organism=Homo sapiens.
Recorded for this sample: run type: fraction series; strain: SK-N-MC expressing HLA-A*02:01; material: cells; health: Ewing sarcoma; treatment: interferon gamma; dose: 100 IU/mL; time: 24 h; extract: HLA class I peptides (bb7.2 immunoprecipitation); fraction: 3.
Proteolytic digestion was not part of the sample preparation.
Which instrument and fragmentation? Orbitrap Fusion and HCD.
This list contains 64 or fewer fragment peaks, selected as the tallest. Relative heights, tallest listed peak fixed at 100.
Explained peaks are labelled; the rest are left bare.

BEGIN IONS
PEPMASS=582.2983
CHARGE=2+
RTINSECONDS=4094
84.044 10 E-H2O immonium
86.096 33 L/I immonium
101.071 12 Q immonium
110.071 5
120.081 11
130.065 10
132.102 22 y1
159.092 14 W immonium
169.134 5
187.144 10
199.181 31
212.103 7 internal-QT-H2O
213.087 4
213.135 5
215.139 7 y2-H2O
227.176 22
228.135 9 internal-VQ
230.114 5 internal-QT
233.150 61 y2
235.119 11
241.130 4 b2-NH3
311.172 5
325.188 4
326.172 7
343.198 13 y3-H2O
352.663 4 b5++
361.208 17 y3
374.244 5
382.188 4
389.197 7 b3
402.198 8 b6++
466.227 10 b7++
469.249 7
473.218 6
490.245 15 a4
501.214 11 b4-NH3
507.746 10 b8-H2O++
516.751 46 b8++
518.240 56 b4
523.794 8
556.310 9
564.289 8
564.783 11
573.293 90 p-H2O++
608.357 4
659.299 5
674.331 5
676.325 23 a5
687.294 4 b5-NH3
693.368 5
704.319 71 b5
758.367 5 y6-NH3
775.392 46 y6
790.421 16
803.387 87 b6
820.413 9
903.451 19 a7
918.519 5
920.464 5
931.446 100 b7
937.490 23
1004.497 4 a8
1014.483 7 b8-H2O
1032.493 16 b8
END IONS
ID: RTMEWVQTI [almost certain]
Molecular formula: C51H82N14O15S
Theoretical neutral mass: 1162.5805 Da
Precursor mass error: +1.3 ppm
Matched intensity: 76%
Cleavages seen: 6 of 8
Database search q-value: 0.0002
Species: Homo sapiens
Observed mass: 1162.582 Da
Likely also present: LLFPHPVNQV/2 at m/z 582.33, with b2 227.18, b3 374.24, y5 556.31, b5 608.36, y6 693.37, y7 790.42, b8 918.52, y8 937.49